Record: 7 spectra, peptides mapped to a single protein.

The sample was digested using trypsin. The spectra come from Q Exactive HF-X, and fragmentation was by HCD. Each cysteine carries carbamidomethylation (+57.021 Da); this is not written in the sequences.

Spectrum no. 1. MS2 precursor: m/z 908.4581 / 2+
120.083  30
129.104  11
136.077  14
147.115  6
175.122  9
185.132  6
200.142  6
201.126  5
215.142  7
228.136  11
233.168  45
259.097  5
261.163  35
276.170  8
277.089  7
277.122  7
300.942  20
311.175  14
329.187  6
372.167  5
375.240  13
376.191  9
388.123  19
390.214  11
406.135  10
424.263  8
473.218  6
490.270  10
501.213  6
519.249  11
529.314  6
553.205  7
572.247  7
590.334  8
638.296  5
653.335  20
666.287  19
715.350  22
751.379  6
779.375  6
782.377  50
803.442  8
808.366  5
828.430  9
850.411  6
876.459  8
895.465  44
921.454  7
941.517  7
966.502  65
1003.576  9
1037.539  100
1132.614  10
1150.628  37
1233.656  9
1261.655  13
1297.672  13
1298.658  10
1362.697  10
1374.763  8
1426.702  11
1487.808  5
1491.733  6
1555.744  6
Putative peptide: LFEEM[Oxidation]IAAIEYDVTR [high, 99%]
Labelled peaks: y1 = 175.122, y2 = 276.170, y3 = 375.240, y4 = 490.270, y5 = 653.335, y6 = 782.377, y7 = 895.465, y8 = 966.502, y9 = 1037.539, y10 = 1150.628, y11 = 1297.672, y12 = 1426.702, y13 = 1555.744, b2 = 261.163, b4 = 519.249, b5 = 666.287, b6 = 779.375, b7 = 850.411, b8 = 921.454, y10-H2O = 1132.614, y11-CH4SO = 1233.656, a2 = 233.168, a5 = 638.296, a6 = 751.379, prec-CH4SO^2 = 876.459, int(IA) = 185.132, int(VT) = 201.126, int(EE) = 259.097, int(EM[Oxidation]) = 277.089, int(FE) = 277.122, int(EEM[Oxidation]-H2O) = 388.123, int(EEM[Oxidation]) = 406.135, int(FEEM[Oxidation]) = 553.205, imm. F = 120.083, imm. Y = 136.077

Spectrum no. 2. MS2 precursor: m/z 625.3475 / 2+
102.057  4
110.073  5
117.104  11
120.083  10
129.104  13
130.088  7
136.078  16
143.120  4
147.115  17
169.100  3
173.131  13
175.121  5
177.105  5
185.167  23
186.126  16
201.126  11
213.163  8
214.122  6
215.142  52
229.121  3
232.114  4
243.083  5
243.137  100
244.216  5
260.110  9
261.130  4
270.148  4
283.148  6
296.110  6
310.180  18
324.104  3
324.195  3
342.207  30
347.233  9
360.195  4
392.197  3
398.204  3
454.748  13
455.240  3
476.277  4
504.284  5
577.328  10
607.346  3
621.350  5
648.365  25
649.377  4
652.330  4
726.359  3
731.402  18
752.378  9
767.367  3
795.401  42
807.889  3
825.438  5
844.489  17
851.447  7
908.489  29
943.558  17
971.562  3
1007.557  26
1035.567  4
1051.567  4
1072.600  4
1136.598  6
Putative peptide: LEVIM[Oxidation]ATESLK [high, 99%]
Labelled peaks: y1 = 147.115, y3 = 347.233, y4 = 476.277, y5 = 577.328, y6 = 648.365, y7 = 795.401, y7^2 = 398.204, y8 = 908.489, y8^2 = 454.748, y9 = 1007.557, y9^2 = 504.284, y10 = 1136.598, b2 = 243.137, b3 = 342.207, y1-H2O = 129.104, y1-NH3 = 130.088, y7-CH4SO = 731.402, y8-CH4SO = 844.489, y9-CH4SO = 943.558, y10-CH4SO = 1072.600, b3-H2O = 324.195, a2 = 215.142, int(SL-CO) = 173.131, int(VI-CO) = 185.167, int(SL) = 201.126, int(VI) = 213.163, int(EV) = 229.121, int(IM[Oxidation]) = 261.130, imm. E = 102.057

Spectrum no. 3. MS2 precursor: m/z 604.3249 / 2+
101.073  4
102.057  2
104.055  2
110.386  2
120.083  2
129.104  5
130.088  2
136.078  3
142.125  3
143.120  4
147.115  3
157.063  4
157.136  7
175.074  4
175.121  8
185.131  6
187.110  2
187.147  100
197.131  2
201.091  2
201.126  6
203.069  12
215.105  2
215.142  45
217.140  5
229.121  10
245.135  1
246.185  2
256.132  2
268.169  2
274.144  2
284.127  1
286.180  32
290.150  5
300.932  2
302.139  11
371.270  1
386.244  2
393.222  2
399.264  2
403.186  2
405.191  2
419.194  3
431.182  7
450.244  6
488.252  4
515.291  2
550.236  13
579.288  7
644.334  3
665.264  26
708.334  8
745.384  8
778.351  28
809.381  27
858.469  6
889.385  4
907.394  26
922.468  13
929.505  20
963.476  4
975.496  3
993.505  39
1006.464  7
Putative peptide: TIALTEEGM[Oxidation]VK [high, 99%]
Labelled peaks: y1 = 147.115, y2 = 246.185, y3 = 393.222, y4 = 450.244, y5 = 579.288, y5^2 = 290.150, y6 = 708.334, y7 = 809.381, y7^2 = 405.191, y8 = 922.468, y9 = 993.505, b2 = 215.142, b3 = 286.180, b4 = 399.264, y1-H2O = 129.104, y1-NH3 = 130.088, y4-CH4SO = 386.244, y5-CH4SO = 515.291, y6-CH4SO = 644.334, y7-CH4SO = 745.384, y8-CH4SO = 858.469, y9-CH4SO = 929.505, y9-H2O = 975.496, y9-H2O^2 = 488.252, b2-H2O = 197.131, b3-H2O = 268.169, a2 = 187.147, a4 = 371.270, int(IA-CO) = 157.136, int(IA) = 185.131, imm. E = 102.057, imm. M = 104.055
Probably mixed in: SDVEIDMEDR (2+, m/z 604.77): y1 = 175.121, b2 = 203.069, b3 = 302.139, y3 = 419.194, b4 = 431.182, y4 = 550.236, y5 = 665.264, y6 = 778.351, y7 = 907.394, y8 = 1006.464

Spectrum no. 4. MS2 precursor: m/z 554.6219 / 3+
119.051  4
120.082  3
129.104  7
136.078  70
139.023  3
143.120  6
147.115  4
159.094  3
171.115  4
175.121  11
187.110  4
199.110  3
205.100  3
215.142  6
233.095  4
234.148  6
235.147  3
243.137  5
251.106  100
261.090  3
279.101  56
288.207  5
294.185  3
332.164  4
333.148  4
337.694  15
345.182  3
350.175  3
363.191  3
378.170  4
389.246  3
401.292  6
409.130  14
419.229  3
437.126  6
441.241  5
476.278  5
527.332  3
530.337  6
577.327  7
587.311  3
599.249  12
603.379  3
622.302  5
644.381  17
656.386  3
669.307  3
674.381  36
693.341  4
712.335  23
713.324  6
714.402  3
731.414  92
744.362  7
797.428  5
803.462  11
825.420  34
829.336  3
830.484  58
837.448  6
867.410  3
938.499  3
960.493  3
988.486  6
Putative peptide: DDRPDLLYPTLESK [fairly high, 90%]
Labelled peaks: y1 = 147.115, y2 = 234.148, y3 = 363.191, y4 = 476.278, y5 = 577.327, y6 = 674.381, y6^2 = 337.694, y7 = 837.448, y7^2 = 419.229, b5 = 599.249, b6 = 712.335, b7 = 825.420, b8 = 988.486, y1-H2O = 129.104, y3-H2O = 345.182, a7 = 797.428, a8 = 960.493, int(PTLE) = 441.241, imm. Y = 136.078

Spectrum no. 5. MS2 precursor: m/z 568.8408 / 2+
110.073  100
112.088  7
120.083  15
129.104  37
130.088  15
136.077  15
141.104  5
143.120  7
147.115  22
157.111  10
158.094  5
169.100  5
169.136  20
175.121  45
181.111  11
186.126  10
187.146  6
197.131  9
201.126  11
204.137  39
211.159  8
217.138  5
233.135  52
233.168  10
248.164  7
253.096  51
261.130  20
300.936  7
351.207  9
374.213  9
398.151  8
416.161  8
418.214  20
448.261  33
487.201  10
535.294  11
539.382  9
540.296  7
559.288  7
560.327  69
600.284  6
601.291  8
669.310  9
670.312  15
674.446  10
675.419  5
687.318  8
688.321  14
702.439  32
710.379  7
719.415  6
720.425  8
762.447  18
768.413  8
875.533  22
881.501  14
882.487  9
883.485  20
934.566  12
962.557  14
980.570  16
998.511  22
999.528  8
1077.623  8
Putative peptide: RVLGLYPYR [high, 99%]
Labelled peaks: y1 = 175.121, y6 = 768.413, y7 = 881.501, y8 = 980.570, b6 = 702.439, b8 = 962.557, y1-H2O = 157.111, y1-NH3 = 158.094, y3-NH3 = 418.214, a6 = 674.446, a8 = 934.566, prec-NH3^2 = 560.327, int(LYP) = 374.213, imm. R-NH3 = 112.088, imm. Y = 136.077
Probably mixed in: HDYALSPFGK (2+, m/z 567.79): y1 = 147.115, y2 = 204.137, b2 = 253.096, y3 = 351.207, b3 = 416.161, y4 = 448.261, b4 = 487.201, y5 = 535.294, b5 = 600.284, b6 = 687.318, y7 = 719.415, y8 = 882.487

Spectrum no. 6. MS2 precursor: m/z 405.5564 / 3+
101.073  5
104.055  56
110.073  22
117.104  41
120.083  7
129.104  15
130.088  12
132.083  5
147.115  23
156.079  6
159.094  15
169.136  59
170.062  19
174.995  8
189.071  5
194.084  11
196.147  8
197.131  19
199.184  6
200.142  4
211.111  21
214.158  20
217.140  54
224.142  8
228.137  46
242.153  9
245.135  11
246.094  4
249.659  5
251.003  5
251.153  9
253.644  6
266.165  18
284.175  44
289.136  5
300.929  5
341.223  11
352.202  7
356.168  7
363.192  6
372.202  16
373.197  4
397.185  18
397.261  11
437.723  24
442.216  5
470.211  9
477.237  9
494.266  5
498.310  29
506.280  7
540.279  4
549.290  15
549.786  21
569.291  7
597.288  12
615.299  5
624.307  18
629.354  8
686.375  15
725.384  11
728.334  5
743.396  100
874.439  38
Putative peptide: VQLMGGMTLHK [high, 99%]
Labelled peaks: y1 = 147.115, y2 = 284.175, y3 = 397.261, y4 = 498.310, y4^2 = 249.659, y5 = 629.354, y6 = 686.375, y7 = 743.396, y7^2 = 372.202, y8 = 874.439, y8^2 = 437.723, y9^2 = 494.266, b2 = 228.137, b3 = 341.223, y1-H2O = 129.104, y1-NH3 = 130.088, y2-H2O = 266.165, y7-H2O = 725.384, y7-H2O^2 = 363.192, y10-H2O^2 = 549.290, y10-NH3^2 = 549.786, b2-NH3 = 211.111, a2 = 200.142, int(MG) = 189.071, int(QL-CO) = 214.158, int(LM-CO) = 217.140, int(QL) = 242.153, int(LM) = 245.135, int(MGG) = 246.094, int(LH) = 251.153, int(TLH) = 352.202, int(QLM) = 373.197, imm. Q = 101.073, imm. M = 104.055, imm. H = 110.073

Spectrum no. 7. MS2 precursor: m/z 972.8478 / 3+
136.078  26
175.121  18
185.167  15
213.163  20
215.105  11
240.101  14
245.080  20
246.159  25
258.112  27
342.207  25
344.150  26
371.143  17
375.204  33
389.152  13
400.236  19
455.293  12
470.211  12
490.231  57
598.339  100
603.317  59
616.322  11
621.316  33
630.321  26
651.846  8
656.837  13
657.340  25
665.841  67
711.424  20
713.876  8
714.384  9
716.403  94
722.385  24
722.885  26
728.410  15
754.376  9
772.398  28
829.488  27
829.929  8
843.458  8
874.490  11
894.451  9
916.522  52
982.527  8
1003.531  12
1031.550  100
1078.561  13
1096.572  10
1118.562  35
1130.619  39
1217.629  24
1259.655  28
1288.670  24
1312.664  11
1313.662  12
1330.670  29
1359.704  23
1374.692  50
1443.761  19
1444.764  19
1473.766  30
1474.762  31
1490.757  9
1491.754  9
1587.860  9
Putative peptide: EQMVQRPLNYAIVDEVDSILIDEAR [high, 99%]
Labelled peaks: y1 = 175.121, y2 = 246.159, y3 = 375.204, y4 = 490.231, y5 = 603.317, y6 = 716.403, y7 = 829.488, y8 = 916.522, y9 = 1031.550, y10 = 1130.619, y11 = 1259.655, y12 = 1374.692, y13 = 1473.766, y22^3 = 843.458, b2 = 258.112, b3 = 389.152, b8 = 982.527, b9 = 1096.572, b10^2 = 630.321, b11 = 1330.670, b11^2 = 665.841, b12 = 1443.761, b12^2 = 722.385, b2-H2O = 240.101, b3-H2O = 371.143, b4-H2O = 470.211, b6-H2O = 754.376, b9-H2O = 1078.561, b10-H2O^2 = 621.316, b11-H2O = 1312.664, b11-H2O^2 = 656.837, b12-NH3^2 = 713.876, int(VD) = 215.105, int(DE) = 245.080, int(VDE) = 344.150, imm. Y = 136.078, b12-NH3^2 M+1 = 714.384, b12^2 M+1 = 722.885, b11-H2O M+1 = 1313.662, y13 M+1 = 1474.762
Probably mixed in: VLELMAAVDEYIPTPQR (2+, m/z 973.02): b2 = 213.163, b3 = 342.207, y3 = 400.236, b4 = 455.293, y5 = 598.339, y6 = 711.424, b7 = 728.410, y7 = 874.490, y8 = 1003.531, y9 = 1118.562, y10 = 1217.629, y11 = 1288.670, y12 = 1359.704, b13 = 1444.764, y13 = 1490.757

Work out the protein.
Protein translocase subunit SecA (secA, A0AAW9JZ44, Carnobacterium maltaromaticum).

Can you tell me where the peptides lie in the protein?
RVLGLYPYR (75-83), VQLMGGMTLHK (84-94), EQMVQRPLNYAIVDEVDSILIDEAR (194-218), TIALTEEGMVK (258-268), DDRPDLLYPTLESK (401-414), LEVIMATESLK (616-626), LFEEMIAAIEYDVTR (758-772).

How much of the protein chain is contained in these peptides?
Coverage = 96/839 residues = 11%.